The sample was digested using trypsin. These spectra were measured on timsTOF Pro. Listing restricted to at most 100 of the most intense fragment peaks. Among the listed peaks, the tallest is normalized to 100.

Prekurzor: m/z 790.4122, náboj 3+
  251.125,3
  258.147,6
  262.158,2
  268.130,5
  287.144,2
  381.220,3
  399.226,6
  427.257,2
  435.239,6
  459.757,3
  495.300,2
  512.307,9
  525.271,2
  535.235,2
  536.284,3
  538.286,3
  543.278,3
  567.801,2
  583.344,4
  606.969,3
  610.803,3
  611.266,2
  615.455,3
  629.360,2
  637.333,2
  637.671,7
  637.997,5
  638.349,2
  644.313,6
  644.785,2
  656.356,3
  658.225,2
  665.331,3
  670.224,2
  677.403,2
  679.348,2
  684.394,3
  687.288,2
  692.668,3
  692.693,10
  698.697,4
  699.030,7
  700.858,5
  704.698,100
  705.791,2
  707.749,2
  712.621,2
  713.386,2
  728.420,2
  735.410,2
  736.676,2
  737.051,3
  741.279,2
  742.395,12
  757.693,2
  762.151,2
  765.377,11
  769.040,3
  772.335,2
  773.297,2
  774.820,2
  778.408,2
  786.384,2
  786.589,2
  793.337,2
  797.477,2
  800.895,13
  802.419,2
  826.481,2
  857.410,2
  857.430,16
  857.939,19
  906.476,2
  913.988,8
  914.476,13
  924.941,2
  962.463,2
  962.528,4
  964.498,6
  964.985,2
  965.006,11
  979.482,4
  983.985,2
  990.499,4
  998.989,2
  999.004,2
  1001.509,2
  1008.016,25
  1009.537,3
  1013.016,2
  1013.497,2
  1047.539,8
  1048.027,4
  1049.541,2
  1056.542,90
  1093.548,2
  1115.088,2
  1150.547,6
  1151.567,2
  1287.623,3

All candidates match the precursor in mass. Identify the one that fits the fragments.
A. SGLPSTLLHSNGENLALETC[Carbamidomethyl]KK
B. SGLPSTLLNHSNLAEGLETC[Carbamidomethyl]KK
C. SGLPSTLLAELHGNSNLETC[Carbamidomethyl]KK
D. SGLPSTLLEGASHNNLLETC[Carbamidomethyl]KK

Candidate C.

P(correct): 0.99
Peak annotations: b3 (258.147), internal LPST (399.226), internal LLAE (427.257), y3 (435.239), internal PSTLL (512.307), b6-18 (525.271), y4 (536.284), b6 (543.278), internal PSTLLA (583.344), b7-18 (638.349), y11(2+) (644.313), b7 (656.356), y5 (665.331), y12(2+) (700.858), y19(3+) (704.698), y20(3+) (742.395), y13(2+) (765.377), y6 (778.408), y14(2+) (800.895), y15(2+) (857.430), y15(2+) M+1 (857.939), y16(2+) (913.988), y8-17 (962.463), y17(2+) (964.498), y17(2+) M+1 (965.006), y8 (979.482), y18-18(2+) (999.004), y18(2+) (1008.016), y19-18(2+) (1047.539), b20(2+) (1048.027), y19(2+) (1056.542), y9 (1093.548), y10 (1150.547), y11 (1287.623)